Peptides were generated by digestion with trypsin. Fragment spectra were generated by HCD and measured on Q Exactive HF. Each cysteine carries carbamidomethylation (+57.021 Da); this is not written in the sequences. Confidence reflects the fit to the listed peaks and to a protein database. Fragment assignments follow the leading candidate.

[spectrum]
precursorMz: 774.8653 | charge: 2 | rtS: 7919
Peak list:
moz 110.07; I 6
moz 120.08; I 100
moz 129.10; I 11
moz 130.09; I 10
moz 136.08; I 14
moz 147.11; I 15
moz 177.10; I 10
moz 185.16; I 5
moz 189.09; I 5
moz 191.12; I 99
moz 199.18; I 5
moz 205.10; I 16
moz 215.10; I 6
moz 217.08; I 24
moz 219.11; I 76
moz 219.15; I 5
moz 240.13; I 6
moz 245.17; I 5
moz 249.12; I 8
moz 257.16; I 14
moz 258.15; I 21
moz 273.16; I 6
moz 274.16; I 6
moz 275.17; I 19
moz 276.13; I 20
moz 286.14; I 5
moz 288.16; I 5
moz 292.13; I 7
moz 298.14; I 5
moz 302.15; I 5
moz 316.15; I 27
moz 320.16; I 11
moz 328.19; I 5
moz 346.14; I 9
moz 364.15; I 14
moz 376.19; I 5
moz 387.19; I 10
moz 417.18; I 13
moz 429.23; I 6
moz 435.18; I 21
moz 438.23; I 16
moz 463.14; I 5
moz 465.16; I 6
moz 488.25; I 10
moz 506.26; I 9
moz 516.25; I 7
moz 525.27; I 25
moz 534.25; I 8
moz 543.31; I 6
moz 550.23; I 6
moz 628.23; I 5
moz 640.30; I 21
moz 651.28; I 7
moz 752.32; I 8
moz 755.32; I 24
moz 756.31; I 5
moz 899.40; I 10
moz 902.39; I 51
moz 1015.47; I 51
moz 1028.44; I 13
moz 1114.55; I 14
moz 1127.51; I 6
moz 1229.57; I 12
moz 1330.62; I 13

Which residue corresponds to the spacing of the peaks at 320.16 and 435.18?
A difference of 115.02 is observed; it matches aspartate (D), residue mass 115.03.

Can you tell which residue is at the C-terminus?
Lysine, K.

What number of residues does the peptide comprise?
The peptide is 13 residues long.

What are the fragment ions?
imm(F) at 120.08, y1-H2O at 129.10, y1-NH3 at 130.09, imm(Y) at 136.08, y1 at 147.11, int(TD-CO) at 189.09, a2 at 191.12, int(DV) at 215.10, int(TD) at 217.08, b2 at 219.11, int(FT) at 249.12, y2-H2O at 257.16, y2-NH3 at 258.15, y2 at 275.17, int(YQ) at 292.13, int(TDV-H2O) at 298.14, b3-H2O at 302.15, int(TDV) at 316.15, b3 at 320.16, int(DVL) at 328.19, int(FTD-H2O) at 346.14, int(FTD) at 364.15, int(LFD) at 376.19, b4-H2O at 417.18, int(TDVL) at 429.23, b4 at 435.18, y3 at 438.23, int(FDDS) at 465.16, a5 at 506.26, b5-H2O at 516.25, y4 at 525.27, b5 at 534.25, y5 at 640.30, y6 at 755.32, y7 at 902.39, y8 at 1015.47, y9 at 1114.55, y10 at 1229.57, y11 at 1330.62

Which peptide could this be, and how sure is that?
AFTDVLFDDSYQK, probability 0.99